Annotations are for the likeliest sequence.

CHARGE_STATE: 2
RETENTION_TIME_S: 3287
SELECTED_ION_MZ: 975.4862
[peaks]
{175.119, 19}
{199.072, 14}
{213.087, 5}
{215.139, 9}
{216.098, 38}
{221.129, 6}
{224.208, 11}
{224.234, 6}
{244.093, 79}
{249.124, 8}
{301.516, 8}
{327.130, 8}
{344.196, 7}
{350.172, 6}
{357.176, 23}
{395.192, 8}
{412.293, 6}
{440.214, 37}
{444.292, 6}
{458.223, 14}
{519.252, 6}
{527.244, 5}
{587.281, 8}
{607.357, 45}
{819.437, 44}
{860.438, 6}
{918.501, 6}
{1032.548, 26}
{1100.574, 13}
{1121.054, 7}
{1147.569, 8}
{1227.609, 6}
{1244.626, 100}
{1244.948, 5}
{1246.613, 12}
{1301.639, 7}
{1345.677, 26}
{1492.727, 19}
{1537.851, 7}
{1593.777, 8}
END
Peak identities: y(1) +R at 175.119; y(4) +GIV at 444.292; y(5) +Y at 607.357; y(7) +PD at 819.437; y(8) +V at 918.501; y(9) +N at 1032.548; y(10) +D at 1147.569; y(11) +P at 1244.626; y(12) +T at 1345.677; y(13) +F at 1492.727; y(14) +T at 1593.777; b(2) +(cam)-GE at 244.093; b(3) +L at 357.176; b(4) +T at 458.223; y(11)-17 at 1227.609; b(4)-18 at 440.214; b(5)-18 at 587.281; a(2) at 216.098; internal PD at 213.087; internal LT at 215.139; internal TF-28 at 221.129; internal TF at 249.124; internal PDN at 327.130; internal TFT at 350.172
Top hit: (cam)-GELTFTPDNVPDYGIVR
ID confidence: 70%
Alternative assignments: another sequence or form, 30%

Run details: The material is from Streptomyces peucetius subsp. caesius. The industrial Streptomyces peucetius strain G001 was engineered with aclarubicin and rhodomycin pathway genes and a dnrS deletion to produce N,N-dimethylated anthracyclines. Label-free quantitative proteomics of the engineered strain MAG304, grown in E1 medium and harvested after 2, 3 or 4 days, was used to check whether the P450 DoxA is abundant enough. Proteolysis was carried out with trypsin. The spectra come from Q Exactive HF, and fragmentation was by HCD.